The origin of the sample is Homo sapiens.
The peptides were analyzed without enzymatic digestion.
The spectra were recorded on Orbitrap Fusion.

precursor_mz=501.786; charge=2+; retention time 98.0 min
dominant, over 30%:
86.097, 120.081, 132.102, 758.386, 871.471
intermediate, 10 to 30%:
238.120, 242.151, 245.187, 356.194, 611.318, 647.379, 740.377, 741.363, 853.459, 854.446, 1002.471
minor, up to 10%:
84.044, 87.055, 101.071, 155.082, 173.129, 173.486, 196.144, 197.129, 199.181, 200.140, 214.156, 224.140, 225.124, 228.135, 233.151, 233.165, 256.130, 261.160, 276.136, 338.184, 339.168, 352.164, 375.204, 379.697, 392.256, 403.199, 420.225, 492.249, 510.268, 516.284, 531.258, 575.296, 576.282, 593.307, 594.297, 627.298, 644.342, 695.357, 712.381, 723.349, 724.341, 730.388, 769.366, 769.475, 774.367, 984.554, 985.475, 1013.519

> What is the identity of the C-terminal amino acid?
L/I, that is, leucine or isoleucine.

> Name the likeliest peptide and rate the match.
QLNPGTFLI
Conf.: almost certain, 99%

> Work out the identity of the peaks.
84.04 (immonium Q-NH3); 86.10 (immonium L/I); 87.06 (immonium N); 101.07 (a1); 120.08 (immonium F); 132.10 (y1); 155.08 (int(PG)); 200.14 (int(LN-CO)); 214.16 (a2); 224.14 (b2-H2O); 225.12 (b2-NH3); 228.14 (int(LN)); 233.17 (int(FL-CO)); 238.12 (int(PGT-H2O)); 242.15 (b2); 245.19 (y2); 256.13 (int(PGT)); 261.16 (int(FL)); 338.18 (b3-H2O); 339.17 (b3-NH3); 356.19 (b3); 392.26 (y3); 403.20 (int(PGTF)); 510.27 (b5); 516.28 (int(PGTFL)); 593.31 (b6-H2O); 611.32 (b6); 647.38 (y6); 730.39 (a7); 740.38 (b7-H2O); 741.36 (b7-NH3); 758.39 (b7); 853.46 (b8-H2O); 854.45 (b8-NH3); 871.47 (b8)

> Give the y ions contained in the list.
y1, y2, y3 and y6.

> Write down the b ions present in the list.
b2, b3, b5, b6, b7 and b8.

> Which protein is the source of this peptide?
Transcription factor Sp3 (SP3, Q02447), residues 442 to 450.

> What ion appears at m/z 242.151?
The peak at m/z 242.151 belongs to b2, i.e. the first 2 residues (QL), charge 1+.